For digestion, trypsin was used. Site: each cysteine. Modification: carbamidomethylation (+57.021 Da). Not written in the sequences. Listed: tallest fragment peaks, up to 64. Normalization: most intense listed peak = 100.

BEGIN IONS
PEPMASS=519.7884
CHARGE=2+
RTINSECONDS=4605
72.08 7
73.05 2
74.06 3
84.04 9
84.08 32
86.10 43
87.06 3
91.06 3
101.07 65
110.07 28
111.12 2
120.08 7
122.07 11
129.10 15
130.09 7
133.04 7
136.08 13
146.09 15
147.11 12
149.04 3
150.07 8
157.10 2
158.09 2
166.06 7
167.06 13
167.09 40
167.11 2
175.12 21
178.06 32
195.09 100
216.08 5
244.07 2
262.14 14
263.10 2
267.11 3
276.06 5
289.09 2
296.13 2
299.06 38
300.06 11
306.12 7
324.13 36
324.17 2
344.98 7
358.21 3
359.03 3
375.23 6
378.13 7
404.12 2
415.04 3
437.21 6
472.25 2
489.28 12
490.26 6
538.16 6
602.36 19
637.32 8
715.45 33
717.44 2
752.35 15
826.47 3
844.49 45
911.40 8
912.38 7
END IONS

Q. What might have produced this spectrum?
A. GHELLNSLR
Reliability: high, 99%
Other possibilities: -

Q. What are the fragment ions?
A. Imm-E-H2O (84.04), Imm-L/I (86.10), Imm-N (87.06), Imm-H (110.07), y1-NH3 (158.09), a2 (167.09), y1 (175.12), b2 (195.09), int HE (267.11), a3 (296.13), b3-H2O (306.12), b3 (324.13), b6-NH3²⁺ (324.17), y3-NH3 (358.21), b4 (437.21), y4-NH3 (472.25), y4 (489.28), y5 (602.36), y6 (715.45), y7-H2O (826.47), y7 (844.49)

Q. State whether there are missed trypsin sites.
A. No, none.

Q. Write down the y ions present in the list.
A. y1, y4, y5, y6 and y7.

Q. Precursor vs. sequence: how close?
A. We calculate m/z 519.7882, so the error is +0.4 ppm.